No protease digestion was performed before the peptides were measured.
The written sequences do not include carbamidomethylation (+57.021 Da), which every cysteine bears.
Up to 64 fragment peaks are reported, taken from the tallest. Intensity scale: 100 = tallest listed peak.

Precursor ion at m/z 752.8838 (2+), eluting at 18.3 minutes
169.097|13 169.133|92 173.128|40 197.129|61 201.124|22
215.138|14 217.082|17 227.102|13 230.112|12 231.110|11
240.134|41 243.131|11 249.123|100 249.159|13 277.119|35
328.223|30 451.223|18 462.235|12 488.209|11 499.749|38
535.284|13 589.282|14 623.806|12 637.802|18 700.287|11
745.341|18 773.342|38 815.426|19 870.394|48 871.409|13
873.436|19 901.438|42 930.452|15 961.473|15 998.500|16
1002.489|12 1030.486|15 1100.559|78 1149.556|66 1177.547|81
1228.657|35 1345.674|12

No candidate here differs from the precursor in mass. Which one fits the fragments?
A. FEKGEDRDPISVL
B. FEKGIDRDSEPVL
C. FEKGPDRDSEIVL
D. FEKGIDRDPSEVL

The answer is FEKGIDRDSEPVL, option B. Matched b and y ions by option: 5 for A, 11 for B, 5 for C and 8 for D.

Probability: 0.99
Interpreted peaks: 249.12 -> a2 | 1177.55 -> b10 | 1100.56 -> y10 | 1149.56 -> a10 | 1228.66 -> y11 | 277.12 -> b2 | 328.22 -> y3 | 815.43 -> y7 | 637.80 -> b11++ | 961.47 -> b8 | 1030.49 -> b9-H2O | 930.45 -> y8 | 589.28 -> b10++ | 462.24 -> b4 | 488.21 -> RDSE internal